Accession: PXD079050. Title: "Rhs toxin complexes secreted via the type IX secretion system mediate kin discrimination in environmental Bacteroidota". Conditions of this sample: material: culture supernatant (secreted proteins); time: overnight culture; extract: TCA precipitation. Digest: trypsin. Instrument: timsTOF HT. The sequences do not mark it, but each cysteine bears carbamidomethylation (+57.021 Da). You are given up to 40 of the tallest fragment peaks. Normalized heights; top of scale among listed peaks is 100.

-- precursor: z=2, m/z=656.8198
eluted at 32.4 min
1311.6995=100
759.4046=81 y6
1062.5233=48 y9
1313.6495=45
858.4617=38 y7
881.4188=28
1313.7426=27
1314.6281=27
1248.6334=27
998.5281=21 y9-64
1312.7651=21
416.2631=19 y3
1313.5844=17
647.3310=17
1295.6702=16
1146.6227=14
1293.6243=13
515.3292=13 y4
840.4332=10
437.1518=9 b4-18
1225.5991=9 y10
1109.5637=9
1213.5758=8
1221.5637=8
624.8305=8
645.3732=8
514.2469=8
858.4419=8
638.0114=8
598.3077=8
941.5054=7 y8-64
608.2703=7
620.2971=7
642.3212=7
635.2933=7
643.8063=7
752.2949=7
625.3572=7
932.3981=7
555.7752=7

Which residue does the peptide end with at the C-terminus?
Arginine (R).

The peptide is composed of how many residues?
Residues: 11.

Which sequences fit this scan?
SYGM(+15.99)VDEVLQR
Probability: 0.99

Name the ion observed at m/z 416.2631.
mz=416.2631; ion=y3; description=the last 3 residues (LQR), charge 1+

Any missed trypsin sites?
The peptide contains none.

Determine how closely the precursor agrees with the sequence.
Theoretical m/z 656.8137; mass error +9.2 ppm.